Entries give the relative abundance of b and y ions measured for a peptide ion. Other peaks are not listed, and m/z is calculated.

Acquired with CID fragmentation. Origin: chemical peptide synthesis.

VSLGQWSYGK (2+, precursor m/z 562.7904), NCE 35
(469.740) 100 y8^2+
(825.389) 90 y7
(938.473) 66 y8
(640.309) 41 y5
(454.230) 26 y4
(513.256) 24 y9^2+
(1025.505) 21 y9
(768.367) 20 y6
(367.198) 16 y3
(187.108) 11 b2
(485.272) 10 b5
(921.446) 9 b8
(204.134) 8 y2
(671.351) 8 b6
(357.213) 4 b4
(384.687) 4 y6^2+
(758.383) 4 b7
(978.468) 3 b9
(300.192) 2 b3
(413.198) 1 y7^2+
(320.658) 1 y5^2+

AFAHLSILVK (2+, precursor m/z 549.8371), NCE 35
(440.784) 100 y8^2+
(405.266) 69 y7^2+
(672.465) 51 y6
(880.561) 37 y8
(540.293) 36 b5
(809.524) 33 y7
(952.561) 31 b9
(559.381) 29 y5
(853.493) 27 b8
(514.319) 20 y9^2+
(427.209) 18 b4
(427.250) 18 b8^2+
(219.113) 11 b2
(246.181) 7 y2
(359.265) 6 y3
(740.409) 6 b7
(627.325) 5 b6
(472.349) 4 y4
(314.166) 3 b6^2+
(290.150) 2 b3
(476.784) 1 b9^2+
(1027.630) 1 y9
(280.194) 1 y5^2+

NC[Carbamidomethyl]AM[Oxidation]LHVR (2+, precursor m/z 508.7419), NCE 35
(742.403) 100 y6
(411.246) 68 y3
(451.720) 67 y7^2+
(671.366) 53 y5
(743.296) 53 b6
(275.081) 45 b2
(493.153) 39 b4
(524.330) 33 y4
(274.187) 26 y2
(842.365) 25 b7
(346.118) 20 b3
(175.119) 18 y1
(606.237) 12 b5
(371.705) 9 y6^2+
(372.152) 5 b6^2+
(336.187) 3 y5^2+
(902.434) 2 y7

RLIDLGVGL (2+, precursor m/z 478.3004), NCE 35
(767.477) 100 b7
(412.753) 48 b8^2+
(189.123) 47 y2
(824.499) 32 b8
(611.388) 12 b5
(384.242) 10 b7^2+
(668.409) 8 b6
(345.213) 8 y4
(383.277) 7 b3
(573.324) 6 y6
(498.303) 4 b4
(288.192) 3 y3
(458.297) 3 y5
(686.408) 1 y7
(270.192) 1 b2
(334.708) 1 b6^2+
(306.197) 1 b5^2+